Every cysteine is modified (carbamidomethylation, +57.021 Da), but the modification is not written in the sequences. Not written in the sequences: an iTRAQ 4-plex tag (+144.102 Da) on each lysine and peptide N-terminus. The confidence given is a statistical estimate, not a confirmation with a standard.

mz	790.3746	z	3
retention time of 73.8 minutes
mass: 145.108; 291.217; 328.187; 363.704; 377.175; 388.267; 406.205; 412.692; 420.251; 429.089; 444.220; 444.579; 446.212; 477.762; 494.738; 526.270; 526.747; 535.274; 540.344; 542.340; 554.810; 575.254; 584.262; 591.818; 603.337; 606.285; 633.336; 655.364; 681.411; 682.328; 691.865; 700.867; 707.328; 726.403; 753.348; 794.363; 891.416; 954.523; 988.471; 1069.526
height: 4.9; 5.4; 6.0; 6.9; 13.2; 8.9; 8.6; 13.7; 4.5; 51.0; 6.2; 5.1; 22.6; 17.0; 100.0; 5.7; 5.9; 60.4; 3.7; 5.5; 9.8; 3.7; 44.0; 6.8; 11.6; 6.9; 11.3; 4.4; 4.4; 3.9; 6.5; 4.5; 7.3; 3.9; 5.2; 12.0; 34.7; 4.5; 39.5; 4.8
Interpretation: ARS[Phospho]VDALDDLTPPSTAESGSR (prob. 0.99)
PTMs: phosphorylation on S3 | Molecular formula: C91[13C]3H158N28[15N]O40P | Calculated mass: 2368.1029 Da | Error: -0.4 ppm | Share of listed intensity explained: 75% | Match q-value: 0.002
Explained peaks:
mz,ion
406.21,y4
606.29,y6
707.33,y7
794.36,y8
891.42,y9
446.21,y9++
988.47,y10
494.74,y10++
753.35,b5
377.18,b5++
412.69,b6++
526.75,b8++
584.26,b9++
655.36,b5-H3PO4
328.19,b5-H3PO4++
726.40,b6-H3PO4
363.70,b6-H3PO4++
420.25,b7-H3PO4++
477.76,b8-H3PO4++
535.27,b9-H3PO4++
575.25,b9-H2O++
591.82,b10-H3PO4++
682.33,b11-H2O++
145.11,tag ion

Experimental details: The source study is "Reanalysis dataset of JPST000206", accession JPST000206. Sample from Homo sapiens. Quantitative phosphoproteomics comparing a metastatic clone of the colorectal cancer cell line HCT116 with its non-metastatic parent clone. The sample: strain: HCT116; material: cells; extract: IMAC phosphopeptide enrichment; itraq mix: metastatic clone (116, 117) and non-metastatic parent clone (114, 115). Digestion of the proteins employed trypsin. The measurements were made on LTQ Orbitrap Velos.